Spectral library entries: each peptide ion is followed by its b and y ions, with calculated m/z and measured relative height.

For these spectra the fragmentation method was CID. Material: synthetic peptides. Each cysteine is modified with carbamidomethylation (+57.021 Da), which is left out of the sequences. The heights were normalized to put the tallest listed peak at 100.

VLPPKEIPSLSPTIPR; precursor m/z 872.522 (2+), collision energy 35
272.17:0.4 y2
310.21:0.1 b3
385.26:0.2 y3
407.27:0.2 b4
437.77:0.1 b8(2+)
481.29:0.2 b9(2+)
484.28:0.2 y9(2+)
486.30:0.3 y4
535.36:0.1 b5
581.35:0.2 b11(2+)
583.36:1.1 y5
605.35:0.2 y11(2+)
629.87:0.2 b12(2+)
664.40:0.8 b6
669.39:1.4 y12(2+)
670.39:1.3 y6
680.40:0.2 b13(2+)
717.92:1.4 y13(2+)
766.45:100.0 y14(2+)
777.49:3.0 b7
783.47:0.6 y7
785.47:0.2 b15(2+)
822.99:1.3 y15(2+)
961.57:0.2 b9
967.56:7.2 y9
1074.66:0.4 b10
1080.64:2.0 y10
1161.69:0.5 b11
1209.68:1.6 y11
1258.74:0.3 b12
1337.78:0.5 y12
1359.79:0.1 b13
1434.83:1.8 y13
1472.87:0.5 b14
1531.88:0.6 y14
1569.93:0.4 b15

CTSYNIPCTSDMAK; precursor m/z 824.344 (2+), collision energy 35
262.09:1.3 b2
349.12:1.2 b3
349.19:1.2 y3
455.19:0.2 y8(2+)
464.22:0.8 y4
512.18:0.8 b4
551.25:1.7 y5
626.22:3.2 b5
650.29:0.3 y11(2+)
652.30:1.2 y6
739.31:21.2 b6
744.33:0.4 y13(2+)
812.33:1.3 y7
836.36:0.6 b7
909.38:100.0 y8
996.39:0.6 b8
1022.46:7.3 y9
1097.44:0.8 b9
1136.51:8.5 y10
1184.47:0.4 b10
1299.50:2.8 b11
1299.57:2.8 y11
1386.60:4.1 y12
1430.54:0.6 b12
1487.65:0.1 y13
1501.58:1.2 b13

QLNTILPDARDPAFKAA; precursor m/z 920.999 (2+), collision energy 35
289.19:4.8 y3
356.19:1.6 b3
436.26:5.1 y4
438.24:2.5 y8(2+)
457.24:4.0 b4
507.29:6.8 y5
531.27:0.5 y10(2+)
570.32:9.8 b5
579.80:1.2 y11(2+)
604.35:90.1 y6
619.33:1.1 b11(2+)
636.34:2.4 y12(2+)
683.41:14.7 b6
692.88:2.3 y13(2+)
703.38:3.0 b13(2+)
719.37:5.6 y7
743.41:8.2 y14(2+)
776.91:8.4 b14(2+)
780.46:2.3 b7
800.43:13.0 y15(2+)
840.96:23.4 b15(2+)
856.97:3.4 y16(2+)
875.47:7.5 y8
876.48:87.2 b16(2+)
895.49:13.0 b8
946.51:61.6 y9
966.53:2.3 b9
1061.54:4.4 y10
1122.63:6.4 b10
1158.59:96.2 y11
1237.65:100.0 b11
1271.67:46.4 y12
1334.71:1.3 b12
1384.76:5.4 y13
1405.74:7.8 b13
1485.81:2.7 y14
1552.81:9.0 b14
1599.85:1.7 y15
1680.91:0.1 b15
1712.93:0.1 y16

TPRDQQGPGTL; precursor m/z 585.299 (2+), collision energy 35
199.11:0.6 b2
233.15:8.0 y2
290.17:0.9 y3
355.21:12.2 b3
363.68:0.4 b6(2+)
387.22:41.1 y4
392.19:0.7 b7(2+)
440.72:2.6 b8(2+)
444.25:51.8 y5
469.23:6.7 b9(2+)
470.24:15.4 b4
486.25:1.1 y9(2+)
519.75:100.0 b10(2+)
534.78:10.7 y10(2+)
572.30:9.7 y6
598.29:21.6 b5
700.36:4.8 y7
726.35:87.6 b6
783.37:73.4 b7
815.39:8.8 y8
880.43:0.9 b8
937.45:13.3 b9
971.49:3.4 y9
1038.50:2.2 b10
1068.54:0.2 y10

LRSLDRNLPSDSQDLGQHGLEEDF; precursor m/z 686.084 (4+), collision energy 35
281.11:4.5 y2
293.17:0.1 b5(2+)
323.53:0.1 b8(3+)
355.88:1.3 b9(3+)
357.22:0.2 b3
371.22:0.1 b6(2+)
410.16:2.3 y3
423.23:0.1 b11(3+)
428.24:0.1 b7(2+)
452.24:0.3 b12(3+)
470.31:0.1 b4
484.79:0.8 b8(2+)
487.71:0.1 y8(2+)
516.23:0.8 y9(2+)
533.27:2.1 b14(3+)
533.31:2.1 b9(2+)
539.20:4.9 y4
572.77:1.0 y10(2+)
576.83:0.4 b10(2+)
585.34:1.1 b5
589.97:1.0 b16(3+)
630.28:0.6 y11(2+)
632.66:1.7 b17(3+)
634.34:2.1 b11(2+)
652.28:0.2 y5
677.86:0.8 b12(2+)
694.31:0.2 y12(2+)
697.35:1.3 b19(3+)
709.30:0.6 y6
719.67:0.3 y19(3+)
741.44:0.1 b6
741.89:1.1 b13(2+)
758.01:0.3 y20(3+)
778.06:41.0 b21(3+)
795.34:0.8 y14(2+)
795.70:0.8 y21(3+)
799.40:8.9 b14(2+)
821.07:51.2 b22(3+)
824.71:0.4 y22(3+)
838.86:0.2 y15(2+)
846.36:0.4 y7
855.94:2.1 b15(2+)
859.42:100.0 b23(3+)
876.75:0.5 y23(3+)
884.45:0.5 b16(2+)
887.38:0.3 y16(2+)
943.92:0.1 y17(2+)
948.48:0.5 b17(2+)
968.56:0.2 b8
974.42:0.3 y8
1000.95:0.1 y18(2+)
1017.01:0.1 b18(2+)
1031.44:1.7 y9
1045.52:0.2 b19(2+)
1065.62:0.1 b9
1136.51:0.1 y20(2+)
1144.53:0.1 y10
1166.59:0.1 b21(2+)
1231.11:0.1 b22(2+)
1236.57:0.1 y22(2+)
1259.55:0.1 y11
1267.68:0.1 b11

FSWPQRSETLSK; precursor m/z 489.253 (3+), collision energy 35
147.11:0.2 y1
224.64:0.2 y4(2+)
234.14:0.5 y2
235.11:13.4 b2
289.16:0.1 y5(2+)
332.68:0.1 y6(2+)
347.23:0.4 y3
401.70:1.4 b6(2+)
421.19:3.6 b3
448.28:2.5 y4
474.76:3.1 y8(2+)
509.74:0.8 b8(2+)
518.24:0.5 b4
523.29:82.0 y9(2+)
560.26:0.6 b9(2+)
577.32:0.4 y5
616.33:100.0 y10(2+)
616.81:76.6 b10(2+)
646.30:0.3 b5
659.84:57.0 y11(2+)
660.32:57.0 b11(2+)
802.40:0.1 b6
820.45:0.1 y7
889.43:0.1 b7
1018.47:0.1 b8
1119.52:0.1 b9

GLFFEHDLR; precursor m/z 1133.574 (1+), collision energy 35
318.18:0.2 b3
403.23:3.2 y3
465.25:0.2 b4
540.29:45.4 y4
594.29:2.8 b5
669.33:5.3 y5
731.35:29.0 b6
816.40:9.1 y6
846.38:100.0 b7
959.46:87.3 b8
963.47:10.7 y7
1076.55:2.2 y8

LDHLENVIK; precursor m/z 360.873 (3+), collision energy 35
147.11:5.9 y1
180.14:0.9 y3(2+)
183.59:0.8 b3(2+)
229.12:0.6 b2
237.16:1.3 y4(2+)
240.13:1.1 b4(2+)
260.20:15.3 y2
301.68:0.2 y5(2+)
304.66:8.5 b5(2+)
359.27:0.1 y3
361.68:0.1 b6(2+)
366.18:3.7 b3
411.21:4.0 b7(2+)
426.75:5.8 y7(2+)
467.75:1.3 b8(2+)
473.31:13.6 y4
479.26:1.5 b4
484.26:100.0 y8(2+)
602.35:2.4 y5
608.30:4.1 b5
715.43:1.5 y6
722.35:4.4 b6
821.42:4.2 b7

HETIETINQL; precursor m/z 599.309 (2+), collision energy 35
260.16:6.2 y2
267.11:1.3 b2
356.17:4.6 b6(2+)
368.16:1.0 b3
374.20:34.8 y3
412.71:11.3 b7(2+)
469.73:14.9 b8(2+)
481.24:10.3 b4
487.29:6.4 y4
533.76:100.0 b9(2+)
588.34:13.6 y5
610.28:24.9 b5
711.33:17.7 b6
717.38:7.3 y6
824.41:84.2 b7
830.46:0.7 y7
931.51:0.1 y8
938.46:17.9 b8
1060.55:0.1 y9
1066.52:4.1 b9